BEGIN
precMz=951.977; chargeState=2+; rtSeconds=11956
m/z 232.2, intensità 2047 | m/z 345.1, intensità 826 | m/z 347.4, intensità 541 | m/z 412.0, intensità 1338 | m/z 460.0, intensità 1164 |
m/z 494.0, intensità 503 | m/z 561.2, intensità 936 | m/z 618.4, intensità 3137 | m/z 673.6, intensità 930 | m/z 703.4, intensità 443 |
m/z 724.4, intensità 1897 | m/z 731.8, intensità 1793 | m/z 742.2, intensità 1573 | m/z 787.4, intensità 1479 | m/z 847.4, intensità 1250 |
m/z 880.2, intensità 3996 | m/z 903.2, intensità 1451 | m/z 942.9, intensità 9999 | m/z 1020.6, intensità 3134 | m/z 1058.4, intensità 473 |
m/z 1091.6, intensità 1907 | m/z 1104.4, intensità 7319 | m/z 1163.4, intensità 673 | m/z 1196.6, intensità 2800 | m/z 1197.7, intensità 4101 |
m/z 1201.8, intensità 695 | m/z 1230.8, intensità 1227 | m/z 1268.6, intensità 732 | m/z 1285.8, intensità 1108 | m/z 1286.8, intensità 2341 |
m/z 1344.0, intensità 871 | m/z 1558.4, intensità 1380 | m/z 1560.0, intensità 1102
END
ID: ADVIDDIWEDLGTDIGR - 90%
PTMs: none
Calculated mass: 1901.9007 Da
Explained intensity: 38%
Bonds covered: 6 of 16
From protein: Nitrite and sulfite reductase 4Fe-4S region (dsmv_1535, S7TZN2)
Residues: 63-79
Protein's organism: Desulfococcus multivorans
Precursor neutral mass: 1901.939 Da
Ions assigned:
y2	232.2
y3	345.1
y4	460.0
y5	561.2
y6	618.4
b7	742.2
b11	1285.8
b14	1558.4
b7-H2O	724.4
b11-NH3	1268.6
precursor-H2O++	942.9

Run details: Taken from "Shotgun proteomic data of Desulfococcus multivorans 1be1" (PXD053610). The sample analysed here came from Desulfococcus multivorans DSM 2059. Proteogenomic study of how Desulfobacteraceae sulfate-reducing bacteria achieve nutritional versatility. Desulfococcus multivorans 1be1 was grown on many single substrates (17 conditions), and whole-cell soluble proteomes from three biological replicates per substrate were profiled by shotgun LC-MS/MS to find substrate-specific and constitutive proteins. Recorded for this sample: strain: 1be1 (DSM 2059); material: cells; extract: whole-cell lysate, tryptic digest (soluble proteins, shotgun). The digesting enzyme was trypsin. Data acquired on Bruker Daltonics amaZon series. Expect fragment mass errors of up to 0.5 m/z.